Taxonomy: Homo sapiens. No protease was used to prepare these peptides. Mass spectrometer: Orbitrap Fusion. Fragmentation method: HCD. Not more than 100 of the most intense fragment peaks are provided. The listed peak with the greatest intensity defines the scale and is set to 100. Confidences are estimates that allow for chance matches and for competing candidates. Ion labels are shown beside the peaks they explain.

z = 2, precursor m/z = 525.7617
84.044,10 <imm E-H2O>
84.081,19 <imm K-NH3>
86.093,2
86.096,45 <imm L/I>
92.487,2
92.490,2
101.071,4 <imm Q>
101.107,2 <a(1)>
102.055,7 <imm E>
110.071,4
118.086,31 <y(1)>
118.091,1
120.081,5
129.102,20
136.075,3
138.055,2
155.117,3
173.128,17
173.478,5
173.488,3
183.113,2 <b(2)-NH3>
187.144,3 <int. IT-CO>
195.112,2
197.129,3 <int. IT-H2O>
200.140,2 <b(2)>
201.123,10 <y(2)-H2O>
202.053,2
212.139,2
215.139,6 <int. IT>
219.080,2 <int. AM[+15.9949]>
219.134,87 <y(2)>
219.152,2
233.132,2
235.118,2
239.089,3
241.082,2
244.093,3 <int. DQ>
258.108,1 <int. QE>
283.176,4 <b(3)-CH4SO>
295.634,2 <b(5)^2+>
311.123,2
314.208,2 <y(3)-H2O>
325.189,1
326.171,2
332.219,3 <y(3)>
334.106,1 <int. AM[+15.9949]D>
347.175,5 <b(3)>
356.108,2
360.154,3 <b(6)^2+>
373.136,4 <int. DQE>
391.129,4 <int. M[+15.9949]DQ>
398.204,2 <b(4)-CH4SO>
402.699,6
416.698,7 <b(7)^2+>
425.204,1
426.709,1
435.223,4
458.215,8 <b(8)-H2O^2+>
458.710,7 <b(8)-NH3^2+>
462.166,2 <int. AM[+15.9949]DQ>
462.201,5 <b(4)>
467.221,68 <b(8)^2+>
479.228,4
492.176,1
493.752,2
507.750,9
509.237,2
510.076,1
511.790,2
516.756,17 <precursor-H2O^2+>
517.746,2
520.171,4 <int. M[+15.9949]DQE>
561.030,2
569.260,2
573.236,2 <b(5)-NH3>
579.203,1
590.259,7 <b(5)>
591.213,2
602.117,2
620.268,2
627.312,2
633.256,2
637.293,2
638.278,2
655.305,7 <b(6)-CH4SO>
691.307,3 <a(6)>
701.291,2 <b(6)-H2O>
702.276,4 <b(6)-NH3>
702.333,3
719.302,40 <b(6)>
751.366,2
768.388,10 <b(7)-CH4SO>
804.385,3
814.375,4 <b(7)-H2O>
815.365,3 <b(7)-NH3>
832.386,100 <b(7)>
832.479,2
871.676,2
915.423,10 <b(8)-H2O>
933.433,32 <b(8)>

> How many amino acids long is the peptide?
9 amino acid residues.

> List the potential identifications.
#1 KAM[+15.9949]DQEITV	99%